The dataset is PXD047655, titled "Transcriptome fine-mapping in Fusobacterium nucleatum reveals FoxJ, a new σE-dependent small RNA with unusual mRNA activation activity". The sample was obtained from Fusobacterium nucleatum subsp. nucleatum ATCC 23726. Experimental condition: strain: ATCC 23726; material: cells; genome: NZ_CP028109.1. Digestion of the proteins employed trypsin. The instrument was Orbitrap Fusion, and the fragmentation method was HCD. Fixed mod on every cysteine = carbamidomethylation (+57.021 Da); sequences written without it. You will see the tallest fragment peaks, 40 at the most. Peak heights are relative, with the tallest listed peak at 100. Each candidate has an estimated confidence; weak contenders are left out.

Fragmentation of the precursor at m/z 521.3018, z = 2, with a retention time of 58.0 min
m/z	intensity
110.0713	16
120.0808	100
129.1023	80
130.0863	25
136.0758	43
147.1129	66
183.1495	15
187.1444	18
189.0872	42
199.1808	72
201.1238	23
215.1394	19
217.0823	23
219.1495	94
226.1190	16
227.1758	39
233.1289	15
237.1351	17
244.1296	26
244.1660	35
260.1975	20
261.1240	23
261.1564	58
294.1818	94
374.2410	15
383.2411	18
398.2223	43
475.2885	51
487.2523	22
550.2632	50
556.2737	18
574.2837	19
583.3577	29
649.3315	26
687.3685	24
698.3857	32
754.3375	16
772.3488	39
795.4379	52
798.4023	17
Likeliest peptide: LLQLESNPK (confidence 0.99)
Modifications: none; Chemical formula: C46H80N12O15; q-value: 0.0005; Residues the ladder does not order: E5-N7
Explained peaks:
147.1129 y(1)
244.1660 y(2)
574.2837 y(5)
687.3685 y(6)
227.1758 b(2)
129.1023 y(1)-H2O
130.0863 y(1)-NH3
556.2737 y(5)-H2O
798.4023 y(7)-NH3
199.1808 a(2)